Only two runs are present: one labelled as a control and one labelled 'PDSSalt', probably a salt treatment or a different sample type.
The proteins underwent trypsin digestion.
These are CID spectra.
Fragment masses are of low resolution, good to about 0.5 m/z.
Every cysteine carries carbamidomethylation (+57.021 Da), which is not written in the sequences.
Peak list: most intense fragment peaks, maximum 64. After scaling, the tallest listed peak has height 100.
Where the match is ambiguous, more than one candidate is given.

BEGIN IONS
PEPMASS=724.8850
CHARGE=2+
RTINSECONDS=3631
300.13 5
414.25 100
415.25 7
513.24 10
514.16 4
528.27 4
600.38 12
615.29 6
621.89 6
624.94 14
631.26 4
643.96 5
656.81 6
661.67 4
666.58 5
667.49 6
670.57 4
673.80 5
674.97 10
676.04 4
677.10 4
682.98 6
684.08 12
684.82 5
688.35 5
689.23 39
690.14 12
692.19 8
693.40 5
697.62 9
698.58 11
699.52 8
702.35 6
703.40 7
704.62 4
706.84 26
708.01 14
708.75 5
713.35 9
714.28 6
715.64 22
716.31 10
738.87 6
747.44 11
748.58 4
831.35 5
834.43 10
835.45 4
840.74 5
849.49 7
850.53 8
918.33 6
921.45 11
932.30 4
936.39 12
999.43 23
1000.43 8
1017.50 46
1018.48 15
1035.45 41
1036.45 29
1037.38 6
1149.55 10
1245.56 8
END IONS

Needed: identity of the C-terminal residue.
K (lysine).

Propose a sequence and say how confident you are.
AEVLDSSFSVPIGK
P(correct): 0.99

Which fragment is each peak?
414.25 -> y_4, 415.25 -> y_4 iso1, 513.24 -> y_5, 514.16 -> y_5 iso1, 528.27 -> b_5, 600.38 -> y_6, 615.29 -> b_6, 624.94 -> y_12++, 689.23 -> y_13++, 702.35 -> b_7, 715.64 -> precursor-H2O++, 747.44 -> y_7, 748.58 -> y_7 iso1, 831.35 -> b_8-H2O, 834.43 -> y_8, 835.45 -> y_8 iso1, 849.49 -> b_8, 918.33 -> b_9-H2O, 921.45 -> y_9, 936.39 -> b_9, 1017.50 -> b_10-H2O, 1035.45 -> b_10, 1036.45 -> y_10, 1037.38 -> y_10 iso1, 1149.55 -> y_11, 1245.56 -> b_12